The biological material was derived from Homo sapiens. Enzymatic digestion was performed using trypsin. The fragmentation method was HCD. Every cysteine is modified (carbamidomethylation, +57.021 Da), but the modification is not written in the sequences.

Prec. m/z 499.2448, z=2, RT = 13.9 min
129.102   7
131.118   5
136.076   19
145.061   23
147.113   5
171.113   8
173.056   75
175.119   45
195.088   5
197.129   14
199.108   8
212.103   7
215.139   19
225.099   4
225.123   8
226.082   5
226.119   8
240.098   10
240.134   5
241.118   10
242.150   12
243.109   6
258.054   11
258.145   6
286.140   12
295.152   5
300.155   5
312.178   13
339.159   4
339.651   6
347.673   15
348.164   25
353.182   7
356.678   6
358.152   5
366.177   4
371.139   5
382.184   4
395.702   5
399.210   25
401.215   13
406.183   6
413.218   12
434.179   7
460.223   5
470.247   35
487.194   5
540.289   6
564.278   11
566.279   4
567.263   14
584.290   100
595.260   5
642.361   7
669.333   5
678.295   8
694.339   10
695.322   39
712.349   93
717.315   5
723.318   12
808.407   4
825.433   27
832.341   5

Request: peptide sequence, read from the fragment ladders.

Precursor: m/z 499.2448; charge: 2+; neutral mass: 996.475 Da.

Take water plus a proton (19.018) as the start and read the y series from the C-terminus:
y1 175.119: +156.101 = R
y2 312.178: +137.059 = H
y3 399.210: +87.032 = S
y4 470.247: +71.037 = A
y5 584.290: +114.043 = N
y6 712.349: +128.059 = Q
y7 825.433: +113.084 = L/I
From: last y ion; to: whole peptide (MH+); difference: 172.05 = tentatively D + G, order unknown

Take a proton (1.007) as the start and read the b series from the N-terminus:
b? 173.056: +172.049 = tentatively D + G, order unknown
b? 286.140: +113.084 = L/I

From these steps alone: <gap 172.049>LQNASHR. Each L may be isoleucine.

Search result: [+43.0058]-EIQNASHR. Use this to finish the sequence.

Gap 172.049 -> [+43.0058]-E (172.048)
The peptide's calculated mass is 996.474 Da.

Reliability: 99%
Assigned peaks: 175.12 (y1); 312.18 (y2); 399.21 (y3); 470.25 (y4); 584.29 (y5); 712.35 (y6); 356.68 (y6(2+)); 825.43 (y7); 413.22 (y7(2+)); 173.06 (b1); 286.14 (b2); 295.15 (y2-NH3); 382.18 (y3-NH3); 566.28 (y5-H2O); 567.26 (y5-NH3); 694.34 (y6-H2O); 695.32 (y6-NH3); 347.67 (y6-H2O(2+)); 348.16 (y6-NH3(2+)); 808.41 (y7-NH3); 145.06 (a1); 258.15 (a2); 225.10 (int. SH); 242.15 (int. IQ); 243.11 (int. QN)